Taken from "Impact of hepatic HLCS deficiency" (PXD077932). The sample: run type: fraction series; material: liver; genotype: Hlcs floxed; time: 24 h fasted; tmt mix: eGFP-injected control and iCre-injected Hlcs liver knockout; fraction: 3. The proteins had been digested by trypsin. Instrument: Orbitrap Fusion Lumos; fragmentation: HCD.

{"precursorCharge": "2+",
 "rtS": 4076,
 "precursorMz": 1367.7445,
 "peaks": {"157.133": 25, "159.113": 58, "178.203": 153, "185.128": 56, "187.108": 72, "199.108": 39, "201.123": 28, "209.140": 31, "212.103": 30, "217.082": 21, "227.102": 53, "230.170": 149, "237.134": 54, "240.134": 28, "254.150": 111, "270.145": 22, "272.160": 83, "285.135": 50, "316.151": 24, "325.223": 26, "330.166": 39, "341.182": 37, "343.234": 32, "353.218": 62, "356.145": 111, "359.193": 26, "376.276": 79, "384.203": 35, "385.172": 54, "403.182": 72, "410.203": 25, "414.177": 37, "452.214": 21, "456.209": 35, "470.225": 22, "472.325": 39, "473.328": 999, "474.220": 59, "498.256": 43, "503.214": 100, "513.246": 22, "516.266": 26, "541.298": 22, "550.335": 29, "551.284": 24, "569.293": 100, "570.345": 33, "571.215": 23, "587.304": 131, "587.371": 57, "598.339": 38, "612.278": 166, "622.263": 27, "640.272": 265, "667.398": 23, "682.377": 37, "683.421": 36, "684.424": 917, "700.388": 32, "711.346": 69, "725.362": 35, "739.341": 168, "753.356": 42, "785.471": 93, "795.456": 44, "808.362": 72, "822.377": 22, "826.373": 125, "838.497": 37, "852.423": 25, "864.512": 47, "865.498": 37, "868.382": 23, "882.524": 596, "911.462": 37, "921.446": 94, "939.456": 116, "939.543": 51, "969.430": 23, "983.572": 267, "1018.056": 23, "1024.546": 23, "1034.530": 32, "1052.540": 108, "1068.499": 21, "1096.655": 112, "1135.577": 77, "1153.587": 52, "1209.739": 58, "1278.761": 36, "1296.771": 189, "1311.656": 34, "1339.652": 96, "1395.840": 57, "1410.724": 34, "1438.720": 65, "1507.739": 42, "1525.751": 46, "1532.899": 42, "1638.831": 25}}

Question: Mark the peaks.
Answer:
376.276 → y1 +K(+229.16)
473.328 → y2 +P
587.371 → y3 +N
684.424 → y4 +P
785.471 → y5 +T
882.524 → y6 +P
983.572 → y7 +T
1096.655 → y8 +L
1209.739 → y9 +L
1296.771 → y10 +S
1395.840 → y11 +V
1532.899 → y12 +H
1018.056 → y16++
185.128 → b2 +IA
272.160 → b3 +S
587.304 → b6 +VTD
700.388 → b7 +I
1339.652 → b12
1438.720 → b13 +V
1525.751 → b14 +S
1638.831 → b15 +L
570.345 → y3-NH3
667.398 → y4-NH3
864.512 → y6-H2O
865.498 → y6-NH3
1278.761 → y10-H2O
254.150 → b3-H2O
353.218 → b4-H2O
569.293 → b6-H2O
682.377 → b7-H2O
1507.739 → b14-H2O
157.133 → a2
1311.656 → a12
1410.724 → a13
159.113 → internal-SV-CO
187.108 → internal-SV
199.108 → internal-TP
201.123 → internal-VT
209.140 → internal-HV-CO
212.103 → internal-PN
217.082 → internal-TD
227.102 → internal-PE
237.134 → internal-HV
285.135 → internal-FH
316.151 → internal-VTD
330.166 → internal-TDI
356.145 → internal-PEE
359.193 → internal-ASVT
384.203 → internal-FHV
403.182 → internal-SVTD
410.203 → internal-PTPN
414.177 → internal-EFH
503.214 → internal-PEEF
513.246 → internal-EFHV
640.272 → internal-PEEFH
739.341 → internal-PEEFHV
230.170 → tag ion

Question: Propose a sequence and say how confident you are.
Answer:
* IASVTDIPEEFHVSLLTPTPNPK(+229.16) - 99%